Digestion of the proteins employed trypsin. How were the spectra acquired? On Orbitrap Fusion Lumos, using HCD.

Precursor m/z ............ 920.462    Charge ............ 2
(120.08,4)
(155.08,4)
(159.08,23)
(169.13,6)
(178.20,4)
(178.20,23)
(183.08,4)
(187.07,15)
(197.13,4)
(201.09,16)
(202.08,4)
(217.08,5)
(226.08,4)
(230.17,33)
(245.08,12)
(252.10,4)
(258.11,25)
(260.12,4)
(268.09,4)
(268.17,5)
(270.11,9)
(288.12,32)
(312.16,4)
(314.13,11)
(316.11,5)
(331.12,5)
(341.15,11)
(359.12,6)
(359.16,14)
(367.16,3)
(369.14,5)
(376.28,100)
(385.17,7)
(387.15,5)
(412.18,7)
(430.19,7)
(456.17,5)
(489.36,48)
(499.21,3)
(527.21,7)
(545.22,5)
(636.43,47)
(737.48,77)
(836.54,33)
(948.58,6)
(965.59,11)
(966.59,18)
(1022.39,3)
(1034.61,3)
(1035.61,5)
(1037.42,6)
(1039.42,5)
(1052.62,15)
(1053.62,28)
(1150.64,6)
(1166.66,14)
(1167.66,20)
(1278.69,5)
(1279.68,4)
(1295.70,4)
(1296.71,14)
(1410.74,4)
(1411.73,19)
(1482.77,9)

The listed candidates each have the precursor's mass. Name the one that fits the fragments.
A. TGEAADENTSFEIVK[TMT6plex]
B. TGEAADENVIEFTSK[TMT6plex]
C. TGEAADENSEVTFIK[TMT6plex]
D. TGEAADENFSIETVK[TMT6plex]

Choice C, TGEAADENSEVTFIK[TMT6plex]. Looking at matched b and y ions, we get 10 for A, 10 for B, 15 for C and 11 for D.

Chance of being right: 99%
Matched peaks:
m/z 120.08: imm. F
m/z 159.08: b2
m/z 183.08: internal EA-H2O
m/z 187.07: internal GE
m/z 201.09: internal EA
m/z 202.08: internal NS
m/z 217.08: internal SE
m/z 230.17: cleaved tag
m/z 245.08: internal DE
m/z 258.11: internal GEA
m/z 260.12: a3
m/z 270.11: b3-H2O
m/z 288.12: b3
m/z 316.11: internal ADE
m/z 331.12: internal ENS
m/z 341.15: b4-H2O
m/z 359.12: internal DEN
m/z 359.16: b4
m/z 376.28: y1
m/z 387.15: internal EAAD
m/z 412.18: b5-H2O
m/z 430.19: b5
m/z 489.36: y2
m/z 527.21: b6-H2O
m/z 545.22: b6
m/z 636.43: y3
m/z 737.48: y4
m/z 836.54: y5
m/z 965.59: y6
m/z 1034.61: y7-H2O
m/z 1052.62: y7
m/z 1166.66: y8
m/z 1167.66: y8 iso1
m/z 1295.70: y9
m/z 1410.74: y10